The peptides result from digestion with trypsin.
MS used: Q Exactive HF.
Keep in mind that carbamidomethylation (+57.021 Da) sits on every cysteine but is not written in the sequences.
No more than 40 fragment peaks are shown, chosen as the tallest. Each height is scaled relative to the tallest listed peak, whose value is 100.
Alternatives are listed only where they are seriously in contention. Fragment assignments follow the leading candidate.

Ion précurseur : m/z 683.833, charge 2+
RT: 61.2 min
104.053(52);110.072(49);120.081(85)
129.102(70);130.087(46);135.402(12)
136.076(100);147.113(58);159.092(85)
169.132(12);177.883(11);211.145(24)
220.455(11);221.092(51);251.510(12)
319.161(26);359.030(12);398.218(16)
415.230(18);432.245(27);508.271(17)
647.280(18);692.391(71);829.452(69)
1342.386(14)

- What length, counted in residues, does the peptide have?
  It has 11 residues.

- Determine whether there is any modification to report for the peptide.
  No, there is none to report.

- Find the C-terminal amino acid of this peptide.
  Lysine, i.e. K.

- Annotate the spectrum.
  147.113 → y1
319.161 → y3
432.245 → y4
692.391 → y6
829.452 → y7
415.230 → y7++
508.271 → y8++
221.092 → b2
129.102 → y1-H2O
130.087 → y1-NH3
398.218 → HFL internal
104.053 → imm(M)
110.072 → imm(H)
120.081 → imm(F)
136.076 → imm(Y)
159.092 → imm(W)

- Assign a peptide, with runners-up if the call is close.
    YGMWHFLLGDK (prob. 99%)

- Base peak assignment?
  At m/z 136.076 the ion is imm(Y), which denotes the immonium ion of tyrosine.

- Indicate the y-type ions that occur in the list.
  y1, y3, y4, y6, y7 and y8.

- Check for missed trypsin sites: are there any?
  No, none.